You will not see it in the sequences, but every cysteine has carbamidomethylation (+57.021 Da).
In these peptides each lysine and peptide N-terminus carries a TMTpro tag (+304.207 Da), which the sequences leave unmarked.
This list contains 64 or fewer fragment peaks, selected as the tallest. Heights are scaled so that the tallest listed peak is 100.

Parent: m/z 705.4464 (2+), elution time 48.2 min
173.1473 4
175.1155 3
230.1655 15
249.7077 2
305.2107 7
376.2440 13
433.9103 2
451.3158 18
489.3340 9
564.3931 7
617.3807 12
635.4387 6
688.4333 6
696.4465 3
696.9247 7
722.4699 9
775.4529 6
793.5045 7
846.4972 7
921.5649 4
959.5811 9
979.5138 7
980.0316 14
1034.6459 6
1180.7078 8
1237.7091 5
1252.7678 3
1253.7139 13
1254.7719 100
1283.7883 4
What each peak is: 305.2107 is tag ion; 376.2440 is b1; 451.3158 is y1; 489.3340 is b2; 564.3931 is y2; 635.4387 is y3; 688.4333 is b4; 696.4465 is parent-18^2; 722.4699 is y4; 775.4529 is b5; 793.5045 is y5; 846.4972 is b6; 921.5649 is y6; 959.5811 is b7; 1034.6459 is y7
Top hit: ALQASALK
ID confidence: 99%
Modifications: only the fixed ones
Molecular formula: C51[13C]14H114N12[15N]4O17
Calculated mass: 1408.8899 Da
Precursor error: -8.3 ppm
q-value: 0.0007
Residues whose order the peaks leave open: none

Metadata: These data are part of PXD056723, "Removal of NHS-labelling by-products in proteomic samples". Species listed for the study: Homo sapiens and Bos taurus. Sample details: strain: Expi293; material: cell line tryptic peptides; treatment: Tris quench. Protease: trypsin. How were the spectra acquired? On Orbitrap Ascend, using HCD.